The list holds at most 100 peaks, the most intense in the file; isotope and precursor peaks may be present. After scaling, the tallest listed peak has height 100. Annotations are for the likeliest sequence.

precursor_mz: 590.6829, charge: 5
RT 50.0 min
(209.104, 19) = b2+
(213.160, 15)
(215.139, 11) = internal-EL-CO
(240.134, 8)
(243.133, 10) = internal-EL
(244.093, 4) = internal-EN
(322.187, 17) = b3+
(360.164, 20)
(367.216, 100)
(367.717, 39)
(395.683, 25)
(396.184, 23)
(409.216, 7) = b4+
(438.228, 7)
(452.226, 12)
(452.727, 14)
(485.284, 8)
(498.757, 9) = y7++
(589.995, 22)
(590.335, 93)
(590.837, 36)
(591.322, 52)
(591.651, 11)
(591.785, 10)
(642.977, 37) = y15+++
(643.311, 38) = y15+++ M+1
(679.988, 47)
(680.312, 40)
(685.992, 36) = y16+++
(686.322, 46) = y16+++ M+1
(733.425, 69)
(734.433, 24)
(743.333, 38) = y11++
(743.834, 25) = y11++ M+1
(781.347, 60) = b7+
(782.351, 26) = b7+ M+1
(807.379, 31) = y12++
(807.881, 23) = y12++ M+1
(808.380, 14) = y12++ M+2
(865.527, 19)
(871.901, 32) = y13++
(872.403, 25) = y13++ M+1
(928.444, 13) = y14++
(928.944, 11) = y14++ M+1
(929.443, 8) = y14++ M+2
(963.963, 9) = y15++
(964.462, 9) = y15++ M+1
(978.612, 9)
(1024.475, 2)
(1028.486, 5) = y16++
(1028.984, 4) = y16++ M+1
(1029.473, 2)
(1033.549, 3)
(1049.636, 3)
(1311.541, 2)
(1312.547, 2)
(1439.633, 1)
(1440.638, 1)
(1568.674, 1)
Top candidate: AHLSENELEALEKNDMEQMKYRDR
Certainty: 0.90
Also possible: none
Modifications: none | Molecular formula: C122H197N37O44S2 | Calculated monoisotopic mass: 2948.3757 Da | Mass error: +0.8 ppm | Cleavages seen: 11 of 23 | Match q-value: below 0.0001 | Protein match: RNA-binding protein 10 (Rbm10, Q99KG3) | Residues: 794-817 | Organism: Mus musculus | Observed mass: 2948.378 Da

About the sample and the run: Taxon: Mus musculus. The proteins were cleaved with trypsin. Data were collected with HCD fragmentation on Q Exactive HF-X.